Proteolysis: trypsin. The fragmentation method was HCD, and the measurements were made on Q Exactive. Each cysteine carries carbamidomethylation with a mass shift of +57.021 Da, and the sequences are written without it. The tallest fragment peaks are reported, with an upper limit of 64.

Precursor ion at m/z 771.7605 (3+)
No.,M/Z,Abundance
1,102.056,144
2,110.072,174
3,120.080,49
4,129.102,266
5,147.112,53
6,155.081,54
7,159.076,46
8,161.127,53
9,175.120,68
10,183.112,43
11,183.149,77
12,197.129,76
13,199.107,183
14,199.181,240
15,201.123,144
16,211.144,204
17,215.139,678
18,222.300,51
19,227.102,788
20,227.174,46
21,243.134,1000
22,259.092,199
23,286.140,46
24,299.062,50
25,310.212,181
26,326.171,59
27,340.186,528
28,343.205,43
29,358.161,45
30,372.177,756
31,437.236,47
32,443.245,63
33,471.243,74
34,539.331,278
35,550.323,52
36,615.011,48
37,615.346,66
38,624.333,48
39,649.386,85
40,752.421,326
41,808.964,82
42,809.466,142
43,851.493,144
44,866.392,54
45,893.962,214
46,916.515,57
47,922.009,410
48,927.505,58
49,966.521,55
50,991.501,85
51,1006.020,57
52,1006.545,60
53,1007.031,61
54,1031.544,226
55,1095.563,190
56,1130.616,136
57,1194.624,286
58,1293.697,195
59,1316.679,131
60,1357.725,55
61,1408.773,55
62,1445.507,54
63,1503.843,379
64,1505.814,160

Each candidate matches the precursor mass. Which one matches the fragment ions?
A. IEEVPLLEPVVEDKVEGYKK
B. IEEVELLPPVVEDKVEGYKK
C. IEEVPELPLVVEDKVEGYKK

Answer: C, IEEVPELPLVVEDKVEGYKK.

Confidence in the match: confident
Explained peaks: 102.056 is immonium E; 129.102 is y1-H2O; 147.112 is y1; 183.149 is int. LP-CO; 197.129 is int. VP; 199.107 is int. PE-CO; 211.144 is int. LP; 215.139 is a2; 227.102 is int. PE; 243.134 is b2; 259.092 is int. EE; 286.140 is int. VEG; 310.212 is int. PLV; 326.171 is int. EVP; 340.186 is int. PEL; 358.161 is int. EEV; 372.177 is b3; 437.236 is int. PELP; 443.245 is a4; 471.243 is b4; 550.323 is int. PELPL; 624.333 is y5; 649.386 is int. PELPLV; 752.421 is y13++; 808.964 is y14++; 809.466 is y14++ iso1; 851.493 is y7; 922.009 is y16++; 966.521 is y8; 1095.563 is y9; 1194.624 is y10; 1293.697 is y11; 1503.843 is y13